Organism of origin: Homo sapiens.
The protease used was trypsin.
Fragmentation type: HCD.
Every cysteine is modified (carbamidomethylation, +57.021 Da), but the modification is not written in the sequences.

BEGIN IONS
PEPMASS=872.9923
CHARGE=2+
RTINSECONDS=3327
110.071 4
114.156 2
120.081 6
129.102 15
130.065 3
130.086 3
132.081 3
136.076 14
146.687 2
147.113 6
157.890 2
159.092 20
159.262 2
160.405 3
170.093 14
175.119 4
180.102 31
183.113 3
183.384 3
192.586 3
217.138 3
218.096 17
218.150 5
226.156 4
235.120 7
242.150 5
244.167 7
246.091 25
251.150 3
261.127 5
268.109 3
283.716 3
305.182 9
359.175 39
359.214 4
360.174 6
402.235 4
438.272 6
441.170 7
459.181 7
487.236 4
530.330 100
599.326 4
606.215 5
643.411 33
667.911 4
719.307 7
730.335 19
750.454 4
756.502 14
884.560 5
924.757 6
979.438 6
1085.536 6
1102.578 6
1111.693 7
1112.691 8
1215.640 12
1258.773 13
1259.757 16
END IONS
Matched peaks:
147.113,y(1) +K
218.150,y(2) +A
305.182,y(3) +S
530.330,y(5) +PK
643.411,y(6) +L
756.502,y(7) +I
884.560,y(8) +Q
1111.693,y(10) +NL
1258.773,y(11) +F
750.454,y(13)²⁺ +LQ
246.091,b(2) +NM
359.175,b(3) +L
487.236,b(4) +Q
1102.578,b(9)
1215.640,b(10) +L
129.102,y(1)-H2O
130.086,y(1)-NH3
730.335,b(6)-H2O
1085.536,b(9)-NH3
218.096,a(2)
226.156,int. PK
242.150,int. LQ
120.081,Imm-F
1112.691,y(10) 13C
Sequence: NMLQFNLQILPKSAK [confident, 99%]
Elemental formula: C79H133N21O21S | Error: -0.3 ppm | Matched intensity: 62% | Neutral mass: 1743.970 Da | Stretches of unproven order: N1-M2, N6-L7, P11-K12